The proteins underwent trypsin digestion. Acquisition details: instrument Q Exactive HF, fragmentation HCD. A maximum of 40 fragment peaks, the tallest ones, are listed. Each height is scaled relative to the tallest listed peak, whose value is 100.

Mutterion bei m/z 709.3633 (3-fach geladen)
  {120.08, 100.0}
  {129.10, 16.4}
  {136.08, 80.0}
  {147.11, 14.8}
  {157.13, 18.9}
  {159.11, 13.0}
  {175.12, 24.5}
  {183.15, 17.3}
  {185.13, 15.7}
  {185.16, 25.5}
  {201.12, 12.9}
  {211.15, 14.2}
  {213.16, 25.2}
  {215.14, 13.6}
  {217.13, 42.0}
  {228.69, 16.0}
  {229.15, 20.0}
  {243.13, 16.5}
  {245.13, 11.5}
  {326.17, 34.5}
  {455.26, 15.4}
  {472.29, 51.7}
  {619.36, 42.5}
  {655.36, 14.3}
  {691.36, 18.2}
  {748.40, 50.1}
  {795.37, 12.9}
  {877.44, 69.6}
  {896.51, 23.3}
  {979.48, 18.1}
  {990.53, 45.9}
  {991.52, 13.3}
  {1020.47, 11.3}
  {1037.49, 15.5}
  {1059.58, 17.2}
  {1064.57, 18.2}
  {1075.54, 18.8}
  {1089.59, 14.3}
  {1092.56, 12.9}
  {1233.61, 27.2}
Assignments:
| m/z | ion |
|---|---|
| 175.12 | y1 |
| 472.29 | y4 |
| 619.36 | y5 |
| 748.40 | y6 |
| 877.44 | y7 |
| 990.53 | y8 |
| 1089.59 | y9 |
| 795.37 | b7 |
| 1037.49 | b9 |
| 455.26 | y4-17 |
| 1020.47 | b9-17 |
| 185.16 | int. VL-28 |
| 201.12 | int. SL |
| 213.16 | int. VL |
| 215.14 | int. LE-28 |
| 217.13 | int. FP-28 |
| 243.13 | int. LE |
| 245.13 | int. FP |
| 120.08 | imm(F) |
Candidate sequences:
1) FTNSPTFLEVLEEFPSLR - 90%
Modifications: none
Monoisotopic mass: 2125.0732 Da
Matched intensity: 58%
Backbone bonds with an ion: 8 of 17
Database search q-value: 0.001